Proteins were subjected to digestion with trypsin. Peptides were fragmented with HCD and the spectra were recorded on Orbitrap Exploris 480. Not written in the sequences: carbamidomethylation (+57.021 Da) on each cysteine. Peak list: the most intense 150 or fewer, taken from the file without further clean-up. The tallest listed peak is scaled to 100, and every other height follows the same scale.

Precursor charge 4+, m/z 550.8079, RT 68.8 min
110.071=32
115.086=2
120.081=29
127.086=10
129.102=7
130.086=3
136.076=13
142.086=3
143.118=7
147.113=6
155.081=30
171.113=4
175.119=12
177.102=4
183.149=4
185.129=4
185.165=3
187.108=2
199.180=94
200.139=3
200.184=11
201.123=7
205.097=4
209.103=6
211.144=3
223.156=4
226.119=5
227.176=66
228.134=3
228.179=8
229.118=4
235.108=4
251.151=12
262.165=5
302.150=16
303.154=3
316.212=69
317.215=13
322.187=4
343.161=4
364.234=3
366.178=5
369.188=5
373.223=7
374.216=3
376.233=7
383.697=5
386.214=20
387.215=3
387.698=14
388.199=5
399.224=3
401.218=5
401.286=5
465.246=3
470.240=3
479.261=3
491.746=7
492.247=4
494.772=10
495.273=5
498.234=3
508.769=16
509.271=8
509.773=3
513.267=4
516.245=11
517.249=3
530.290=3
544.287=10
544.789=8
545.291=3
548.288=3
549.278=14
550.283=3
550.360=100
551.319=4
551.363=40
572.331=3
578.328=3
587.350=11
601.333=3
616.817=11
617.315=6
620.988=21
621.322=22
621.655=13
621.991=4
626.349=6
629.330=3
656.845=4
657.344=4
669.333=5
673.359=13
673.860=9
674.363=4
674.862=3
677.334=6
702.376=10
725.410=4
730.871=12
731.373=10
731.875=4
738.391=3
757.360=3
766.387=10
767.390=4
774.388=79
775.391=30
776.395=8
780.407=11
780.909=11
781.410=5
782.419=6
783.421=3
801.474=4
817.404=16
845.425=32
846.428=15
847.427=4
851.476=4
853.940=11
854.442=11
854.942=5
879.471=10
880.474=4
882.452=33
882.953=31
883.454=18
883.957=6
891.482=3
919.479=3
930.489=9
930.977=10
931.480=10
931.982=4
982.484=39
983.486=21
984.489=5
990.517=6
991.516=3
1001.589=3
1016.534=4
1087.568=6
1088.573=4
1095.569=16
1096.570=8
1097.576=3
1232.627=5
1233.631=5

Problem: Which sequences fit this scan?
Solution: LIIPGFVDLHLHAPQYPNR, 99%

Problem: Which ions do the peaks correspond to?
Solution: 110.071 is immonium H, 120.081 is immonium F, 127.086 is int PG-CO, 136.076 is immonium Y, 155.081 is int PG, 175.119 is y1, 177.102 is int GF-CO, 183.149 is int IP-CO, 199.180 is a2, 200.184 is a2 13C, 201.123 is int DL-CO, 205.097 is int GF, 209.103 is int HA, 211.144 is int IP, 223.156 is int LH-CO, 226.119 is int PQ, 227.176 is b2, 228.179 is b2 13C, 229.118 is int DL, 251.151 is int LH, 302.150 is int PGF, 303.154 is int PGF 13C, 322.187 is int LHA, 364.234 is int LHL, 366.178 is int DLH, 369.188 is y3-NH3, 386.214 is y3, 387.215 is y3 13C, 387.698 is y6^2+, 388.199 is y6^2+ 13C, 401.218 is int PGFV, 465.246 is int VDLH, 479.261 is int DLHL, 491.746 is y8^2+, 492.247 is y8^2+ 13C, 516.245 is int PGFVD, 517.249 is int PGFVD 13C, 548.288 is y9^2+, 616.817 is y10^2+, 617.315 is y10^2+ 13C, 620.988 is y16^3+, 621.322 is y16^3+ 13C, 621.655 is y16^3+ 13C2, 621.991 is y16^3+ 13C3, 629.330 is int PGFVDL, 673.359 is y11^2+, 673.860 is y11^2+ 13C, 674.363 is y11^2+ 13C2, 674.862 is y11^2+ 13C3, 677.334 is y5, 730.871 is y12^2+, 731.373 is y12^2+ 13C, 731.875 is y12^2+ 13C2, 757.360 is y6-NH3, 774.388 is y6, 775.391 is y6 13C, 776.395 is y6 13C2, 780.407 is y13^2+, 780.909 is y13^2+ 13C, 781.410 is y13^2+ 13C2, 845.425 is y7, 846.428 is y7 13C, 847.427 is y7 13C2, 853.940 is y14^2+, 854.442 is y14^2+ 13C, 854.942 is y14^2+ 13C2, 882.452 is y15^2+, 882.953 is y15^2+ 13C, 883.454 is y15^2+ 13C2, 883.957 is y15^2+ 13C3, 930.977 is y16^2+, 931.480 is y16^2+ 13C, 931.982 is y16^2+ 13C2, 982.484 is y8, 983.486 is y8 13C, 984.489 is y8 13C2, 1095.569 is y9, 1096.570 is y9 13C, 1097.576 is y9 13C2, 1232.627 is y10, 1233.631 is y10 13C

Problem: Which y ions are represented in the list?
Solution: y1, y3, y5, y6, y7, y8, y9, y10, y11, y12, y13, y14, y15 and y16.